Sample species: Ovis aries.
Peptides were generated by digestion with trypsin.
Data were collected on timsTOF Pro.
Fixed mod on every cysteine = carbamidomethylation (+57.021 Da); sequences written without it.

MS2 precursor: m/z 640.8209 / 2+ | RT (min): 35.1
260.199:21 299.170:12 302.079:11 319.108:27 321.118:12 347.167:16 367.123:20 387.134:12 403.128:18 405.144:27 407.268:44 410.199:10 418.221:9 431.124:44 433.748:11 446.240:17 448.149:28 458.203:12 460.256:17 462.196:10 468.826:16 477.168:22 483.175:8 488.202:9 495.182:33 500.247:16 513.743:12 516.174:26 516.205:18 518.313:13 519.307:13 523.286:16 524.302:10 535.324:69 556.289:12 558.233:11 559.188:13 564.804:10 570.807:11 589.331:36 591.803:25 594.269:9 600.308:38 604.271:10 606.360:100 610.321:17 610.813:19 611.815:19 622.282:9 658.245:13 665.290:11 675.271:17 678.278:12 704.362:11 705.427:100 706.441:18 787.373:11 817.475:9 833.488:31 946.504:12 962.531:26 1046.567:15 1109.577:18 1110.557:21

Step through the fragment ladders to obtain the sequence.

With a charge of 2+, the precursor at m/z 640.8209 amounts to 1279.627 Da as a neutral molecule.

y ions, from the C-terminus, starting at water plus a proton (19.018):
y2 260.199: +241.181 = maybe K + L/I; order not shown
y3 407.268: +147.069 = F
y4 535.324: +128.056 = Q
y5 606.360: +71.036 = A
y6 705.427: +99.067 = V
y7 833.488: +128.061 = Q
y8 962.531: +129.043 = E
y9 1109.577: +147.046 = M(+15.99)
Gap between the last y ion and the whole peptide (MH+): 171.06 = maybe G + N; order not shown

b series | from N-terminus | start H+ (1.007):
b 319.108: +318.101 = a gap of unknown composition
b 448.149: +129.041 = E
b 675.271: +227.122 = maybe A + R, or L/I + N, or Q + V; order not shown

Partial sequence: [gap 171.06]M[Oxidation]EQVAQF[gap 241.181].

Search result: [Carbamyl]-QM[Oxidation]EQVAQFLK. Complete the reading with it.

[Carbamyl]-Q accounts for the 171.06 gap (calc. 171.064).
LK accounts for the 241.181 gap (calc. 241.179).
Whole peptide: calculated 1279.623 Da, measured 1279.627.

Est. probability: 0.85
Peak labels:
705.43	y6+
606.36	y5+
535.32	y4+
407.27	y3+
431.12	b3-NH3+
589.33	y5-NH3+
833.49	y7+
448.15	b3+
405.14	int(M[Oxidation]EQ)
319.11	b2+
962.53	y8+
260.20	y2+
1109.58	y9+
460.26	int(AQFL)
446.24	int(VAQF)
675.27	b5+
559.19	b4-NH3+
658.25	b5-NH3+
299.17	int(QVA)
387.13	int(M[Oxidation]EQ-H2O)
302.08	b2-NH3+